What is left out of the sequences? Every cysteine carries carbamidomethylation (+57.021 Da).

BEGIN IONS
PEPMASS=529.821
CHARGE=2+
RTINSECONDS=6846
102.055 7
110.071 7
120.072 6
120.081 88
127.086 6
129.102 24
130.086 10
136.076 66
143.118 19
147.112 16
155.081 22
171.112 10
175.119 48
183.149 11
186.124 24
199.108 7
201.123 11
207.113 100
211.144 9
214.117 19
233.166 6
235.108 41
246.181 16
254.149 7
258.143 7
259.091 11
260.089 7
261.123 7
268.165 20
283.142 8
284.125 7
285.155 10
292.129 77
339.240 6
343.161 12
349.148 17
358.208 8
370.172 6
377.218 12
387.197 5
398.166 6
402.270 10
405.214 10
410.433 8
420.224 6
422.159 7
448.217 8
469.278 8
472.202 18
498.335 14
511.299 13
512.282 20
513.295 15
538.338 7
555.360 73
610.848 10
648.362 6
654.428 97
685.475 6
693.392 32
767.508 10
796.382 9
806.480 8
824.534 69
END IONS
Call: SFGIVGPLLR
Assignment confidence: 99%
Monoisotopic mass: 1057.6284 Da; Intensity explained: 59%; Cleavages seen: 6 of 9; From protein: Plastocyanin-like domain-containing protein (DPMN_034650, A0A9D4M787); Protein positions: 82-91; Residues whose order the peaks leave open: S1-F2, P7-L9
Annotation: {"175.119": "y_1", "498.335": "y_4", "555.360": "y_5", "654.428": "y_6", "767.508": "y_7", "824.534": "y_8", "235.108": "b_2", "292.129": "b_3", "405.214": "b_4", "538.338": "y_5-NH3", "207.113": "a_2", "377.218": "a_4", "127.086": "GP-CO internal", "143.118": "GI-CO internal", "155.081": "GP internal", "171.112": "GI internal", "183.149": "PL-CO internal", "211.144": "PL internal", "254.149": "VGP internal", "268.165": "GPL internal", "120.081": "imm(F)"}

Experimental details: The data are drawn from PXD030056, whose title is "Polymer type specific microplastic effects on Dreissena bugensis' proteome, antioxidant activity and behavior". The sample under study is from Dreissena rostriformis bugensis. Sample conditions: material: digestive gland. The peptides result from digestion with trypsin. Acquired on Q Exactive HF-X.